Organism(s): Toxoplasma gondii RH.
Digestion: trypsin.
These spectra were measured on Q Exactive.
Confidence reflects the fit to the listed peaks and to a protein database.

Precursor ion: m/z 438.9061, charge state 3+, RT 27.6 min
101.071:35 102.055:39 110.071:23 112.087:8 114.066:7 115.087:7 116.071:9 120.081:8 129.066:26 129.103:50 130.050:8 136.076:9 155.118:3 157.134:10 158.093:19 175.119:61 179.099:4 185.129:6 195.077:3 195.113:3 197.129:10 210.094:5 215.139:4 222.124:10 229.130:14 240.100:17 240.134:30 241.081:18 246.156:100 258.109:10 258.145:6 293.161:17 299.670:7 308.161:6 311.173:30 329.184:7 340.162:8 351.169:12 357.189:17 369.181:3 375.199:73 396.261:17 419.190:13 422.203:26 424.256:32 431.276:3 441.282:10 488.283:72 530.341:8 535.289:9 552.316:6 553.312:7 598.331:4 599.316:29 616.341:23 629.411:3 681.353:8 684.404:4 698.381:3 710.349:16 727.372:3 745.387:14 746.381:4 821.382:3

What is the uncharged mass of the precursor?
M = (m/z − 1.00728) × 3 = 1313.696 Da.

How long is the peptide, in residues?
The peptide has 11 residues.

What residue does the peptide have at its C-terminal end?
Arginine (R)

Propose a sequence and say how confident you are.
EKALQEQLEAR, probability 0.99

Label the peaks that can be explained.
y(1)	175.12
y(2)	246.16
y(3)	375.20
y(4)	488.28
y(5)	616.34
y(6)	745.39
b(2)	258.15
b(3)	329.18
y(1)-NH3	158.09
y(2)-NH3	229.13
y(3)-H2O	357.19
y(3)-H2O^2	179.10
y(5)-H2O	598.33
y(5)-NH3	599.32
y(5)-H2O^2	299.67
y(6)-H2O	727.37
b(2)-H2O	240.13
b(3)-H2O	311.17
b(4)-H2O	424.26
b(5)-H2O	552.32
b(6)-H2O	681.35
a(1)	102.06
internal-AL-CO	157.13
internal-AL	185.13
internal-QE-H2O	240.10
internal-QE	258.11
internal-KALQ	441.28
imm(Q)	101.07
imm(R-NH3)	112.09

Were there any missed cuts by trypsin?
1, C-terminal to K2.

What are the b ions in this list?
b2 and b3.

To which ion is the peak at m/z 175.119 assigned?
m/z 175.119, ion y(1), the last residue (R), charge 1+.